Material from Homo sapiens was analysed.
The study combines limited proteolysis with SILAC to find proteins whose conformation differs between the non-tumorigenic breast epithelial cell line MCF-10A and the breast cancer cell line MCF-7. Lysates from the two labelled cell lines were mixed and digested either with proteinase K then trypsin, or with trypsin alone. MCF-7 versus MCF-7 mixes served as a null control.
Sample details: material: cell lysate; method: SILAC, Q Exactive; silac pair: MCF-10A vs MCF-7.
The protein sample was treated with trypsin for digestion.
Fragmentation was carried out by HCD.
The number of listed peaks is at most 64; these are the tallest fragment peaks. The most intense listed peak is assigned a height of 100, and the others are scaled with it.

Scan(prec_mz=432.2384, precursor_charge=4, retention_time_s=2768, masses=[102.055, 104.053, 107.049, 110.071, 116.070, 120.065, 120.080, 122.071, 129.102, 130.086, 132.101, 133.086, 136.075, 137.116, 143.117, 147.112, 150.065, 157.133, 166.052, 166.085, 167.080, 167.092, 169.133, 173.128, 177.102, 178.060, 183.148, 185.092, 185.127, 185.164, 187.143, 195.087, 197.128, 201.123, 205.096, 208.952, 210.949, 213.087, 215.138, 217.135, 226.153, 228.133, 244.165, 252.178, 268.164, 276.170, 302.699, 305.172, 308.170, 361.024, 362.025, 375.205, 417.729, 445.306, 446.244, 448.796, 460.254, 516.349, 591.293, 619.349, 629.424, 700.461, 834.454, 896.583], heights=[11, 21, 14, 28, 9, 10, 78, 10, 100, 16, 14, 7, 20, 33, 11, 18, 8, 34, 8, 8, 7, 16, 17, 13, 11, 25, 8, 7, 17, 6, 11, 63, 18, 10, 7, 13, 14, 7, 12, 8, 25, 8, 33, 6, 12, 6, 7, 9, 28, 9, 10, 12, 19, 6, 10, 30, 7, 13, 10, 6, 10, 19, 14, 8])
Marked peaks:
y1 147.112
y2 244.165
y3 375.205
y7 834.454
y7++ 417.729
b2 195.087
b3 308.170
b8++ 446.244
y1-H2O 129.102
y1-NH3 130.086
y2-H2O 226.153
a2 167.092
internal PSFK 460.254
internal PSFKM 591.293
immonium M 104.053
immonium H 110.071
immonium F 120.080
Sequence: GHLPKVQMPSFKMPK as its M+1 isotope
Est. probability: 0.85
Alternative assignments: another sequence or form (0.15)
Modified residues: none | Elemental formula: C79H129N21O18S2 | Monoisotopic mass: 1723.9266 Da | Explained intensity: 47%